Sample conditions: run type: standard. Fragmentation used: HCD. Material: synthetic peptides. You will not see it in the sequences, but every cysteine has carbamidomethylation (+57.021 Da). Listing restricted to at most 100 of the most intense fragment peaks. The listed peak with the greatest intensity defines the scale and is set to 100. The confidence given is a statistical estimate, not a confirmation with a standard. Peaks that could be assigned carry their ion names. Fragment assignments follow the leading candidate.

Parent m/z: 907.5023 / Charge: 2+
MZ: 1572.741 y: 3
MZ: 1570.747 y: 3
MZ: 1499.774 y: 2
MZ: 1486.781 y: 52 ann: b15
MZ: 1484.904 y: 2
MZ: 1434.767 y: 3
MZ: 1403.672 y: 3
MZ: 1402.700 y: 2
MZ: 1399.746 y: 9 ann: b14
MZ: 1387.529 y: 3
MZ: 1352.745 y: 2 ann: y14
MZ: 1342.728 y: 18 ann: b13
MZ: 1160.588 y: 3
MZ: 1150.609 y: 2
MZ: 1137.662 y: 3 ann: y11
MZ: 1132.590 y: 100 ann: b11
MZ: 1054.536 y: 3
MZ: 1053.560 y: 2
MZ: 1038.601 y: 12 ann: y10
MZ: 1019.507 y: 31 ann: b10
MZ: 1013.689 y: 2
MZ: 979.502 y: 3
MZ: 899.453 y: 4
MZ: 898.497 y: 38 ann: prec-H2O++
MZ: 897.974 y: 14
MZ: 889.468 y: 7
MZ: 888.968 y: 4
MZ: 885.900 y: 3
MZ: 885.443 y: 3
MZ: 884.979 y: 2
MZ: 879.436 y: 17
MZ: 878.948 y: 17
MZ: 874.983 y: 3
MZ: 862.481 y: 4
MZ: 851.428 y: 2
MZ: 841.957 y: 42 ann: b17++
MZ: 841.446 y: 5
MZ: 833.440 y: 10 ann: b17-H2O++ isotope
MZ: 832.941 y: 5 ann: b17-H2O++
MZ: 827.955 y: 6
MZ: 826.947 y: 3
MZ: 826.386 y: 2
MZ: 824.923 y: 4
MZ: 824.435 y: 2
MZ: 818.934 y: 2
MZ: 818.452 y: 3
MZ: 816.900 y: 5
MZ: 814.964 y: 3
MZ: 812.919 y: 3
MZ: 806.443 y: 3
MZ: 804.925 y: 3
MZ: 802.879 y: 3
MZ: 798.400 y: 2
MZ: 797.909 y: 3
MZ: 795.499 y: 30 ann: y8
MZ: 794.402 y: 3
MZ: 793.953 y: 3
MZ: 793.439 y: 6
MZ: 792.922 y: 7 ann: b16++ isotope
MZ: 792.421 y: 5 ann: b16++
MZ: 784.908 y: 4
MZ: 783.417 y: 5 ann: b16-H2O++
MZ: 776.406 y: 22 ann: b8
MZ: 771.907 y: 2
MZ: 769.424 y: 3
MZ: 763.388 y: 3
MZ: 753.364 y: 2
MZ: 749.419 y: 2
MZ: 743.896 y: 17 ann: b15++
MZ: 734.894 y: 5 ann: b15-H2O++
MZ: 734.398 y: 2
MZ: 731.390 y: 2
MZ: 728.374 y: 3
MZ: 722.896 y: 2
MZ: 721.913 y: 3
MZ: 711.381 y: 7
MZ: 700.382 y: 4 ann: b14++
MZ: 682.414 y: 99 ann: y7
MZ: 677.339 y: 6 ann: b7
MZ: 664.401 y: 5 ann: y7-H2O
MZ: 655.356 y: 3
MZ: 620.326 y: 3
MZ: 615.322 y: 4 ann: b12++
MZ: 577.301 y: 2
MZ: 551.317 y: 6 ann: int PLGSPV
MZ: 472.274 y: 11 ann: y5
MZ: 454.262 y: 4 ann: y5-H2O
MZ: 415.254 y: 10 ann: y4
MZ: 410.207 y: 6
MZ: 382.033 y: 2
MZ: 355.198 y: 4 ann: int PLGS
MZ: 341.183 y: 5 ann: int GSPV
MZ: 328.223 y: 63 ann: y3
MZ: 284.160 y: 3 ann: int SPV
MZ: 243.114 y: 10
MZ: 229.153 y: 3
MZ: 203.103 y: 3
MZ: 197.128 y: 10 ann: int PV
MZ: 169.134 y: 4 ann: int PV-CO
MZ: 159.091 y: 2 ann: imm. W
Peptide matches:
- TRGFGSAVGWLPLGSPVL - near certain
Modified residues: none; Elemental formula: C85H132N22O22; Precursor error: +0.8 ppm; Share of listed intensity explained: 73%; Measured neutral mass: 1812.990 Da